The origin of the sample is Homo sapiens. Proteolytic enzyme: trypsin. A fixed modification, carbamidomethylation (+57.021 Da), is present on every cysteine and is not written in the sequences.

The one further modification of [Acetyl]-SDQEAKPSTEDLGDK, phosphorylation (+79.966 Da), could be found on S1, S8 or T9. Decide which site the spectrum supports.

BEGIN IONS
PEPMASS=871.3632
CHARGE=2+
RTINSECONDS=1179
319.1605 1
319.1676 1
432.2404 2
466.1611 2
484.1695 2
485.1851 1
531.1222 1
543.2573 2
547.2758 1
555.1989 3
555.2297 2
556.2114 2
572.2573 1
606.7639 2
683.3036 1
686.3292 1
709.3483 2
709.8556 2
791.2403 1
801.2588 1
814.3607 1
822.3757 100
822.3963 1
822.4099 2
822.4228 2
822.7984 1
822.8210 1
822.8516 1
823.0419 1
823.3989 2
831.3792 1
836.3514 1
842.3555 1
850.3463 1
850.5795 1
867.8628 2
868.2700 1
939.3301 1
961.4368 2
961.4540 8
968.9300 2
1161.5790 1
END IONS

When tested against y13(2+) at 709.3483 and y9 at 961.4540, the placement at S1 holds and the placement at S8 does not. A fit to y13(2+) at 709.3483 and y9 at 961.4540 is obtained with S1 and not with T9. It sits on S1: [Acetyl]-S[Phospho]DQEAKPSTEDLGDK.

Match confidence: very high
Peak annotations: 822.3757 precursor-H3PO4(2+), 961.4540 y9, 484.1695 b4-H3PO4, 709.8556 y13(2+) 13C, 709.3483 y13(2+), 606.7639 b11-H3PO4(2+), 683.3036 b6-H3PO4, 547.2758 y5, 319.1605 y3